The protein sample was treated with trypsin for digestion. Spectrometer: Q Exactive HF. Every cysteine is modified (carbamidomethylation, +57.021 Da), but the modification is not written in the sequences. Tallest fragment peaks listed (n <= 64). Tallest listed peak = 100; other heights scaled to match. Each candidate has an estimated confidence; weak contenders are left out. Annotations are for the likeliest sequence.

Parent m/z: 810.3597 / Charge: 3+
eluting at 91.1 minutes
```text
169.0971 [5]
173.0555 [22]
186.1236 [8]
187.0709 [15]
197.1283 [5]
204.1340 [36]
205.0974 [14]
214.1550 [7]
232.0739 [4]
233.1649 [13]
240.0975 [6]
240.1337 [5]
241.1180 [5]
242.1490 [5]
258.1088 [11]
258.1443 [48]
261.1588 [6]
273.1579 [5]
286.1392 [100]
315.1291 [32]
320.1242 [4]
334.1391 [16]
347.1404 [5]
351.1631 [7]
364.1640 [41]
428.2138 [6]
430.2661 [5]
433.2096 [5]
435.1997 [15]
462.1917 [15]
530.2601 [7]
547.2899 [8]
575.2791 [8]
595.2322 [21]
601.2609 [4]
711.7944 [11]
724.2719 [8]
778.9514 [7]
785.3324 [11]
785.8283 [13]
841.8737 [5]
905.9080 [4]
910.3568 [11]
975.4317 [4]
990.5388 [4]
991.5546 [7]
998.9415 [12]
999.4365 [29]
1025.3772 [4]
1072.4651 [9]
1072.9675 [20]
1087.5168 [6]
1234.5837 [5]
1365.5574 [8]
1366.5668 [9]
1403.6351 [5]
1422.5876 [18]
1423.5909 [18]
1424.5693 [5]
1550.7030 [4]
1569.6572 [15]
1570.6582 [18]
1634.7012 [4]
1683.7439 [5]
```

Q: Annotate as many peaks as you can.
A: 204.1340 -> y2, 364.1640 -> y3, 435.1997 -> y4, 595.2322 -> y5, 724.2719 -> y6, 910.3568 -> y7, 1025.3772 -> y8, 1365.5574 -> y11, 1422.5876 -> y12, 711.7944 -> y12++, 1569.6572 -> y13, 785.3324 -> y13++, 841.8737 -> y14++, 905.9080 -> y15++, 998.9415 -> y17++, 1072.4651 -> y18++, 173.0555 -> b2, 286.1392 -> b3, 433.2096 -> b4, 186.1236 -> y2-H2O, 347.1404 -> y3-NH3, 601.2609 -> b6-H2O, 258.1443 -> a3, 187.0709 -> internal GE, 205.0974 -> internal FG, 214.1550 -> internal QI-CO, 232.0739 -> internal CA, 233.1649 -> internal LF-CO, 240.0975 -> internal EQ-H2O, 242.1490 -> internal QI, 258.1088 -> internal EQ, 261.1588 -> internal LF, 315.1291 -> internal GEQ, 334.1391 -> internal FGE, 428.2138 -> internal GEQI, 785.8283 -> y13++ 13C, 1072.9675 -> y18++ 13C, 1366.5668 -> y11 13C, 1423.5909 -> y12 13C, 1570.6582 -> y13 13C

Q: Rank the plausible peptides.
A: DGLFGEQIFGPSRDWECACGK
P(correct): 99%

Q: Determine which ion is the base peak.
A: m/z 286.1392 is due to b3, that is, the first 3 residues (DGL), charge 1+.

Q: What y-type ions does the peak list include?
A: y2, y3, y4, y5, y6, y7, y8, y11, y12, y13, y14, y15, y17 and y18.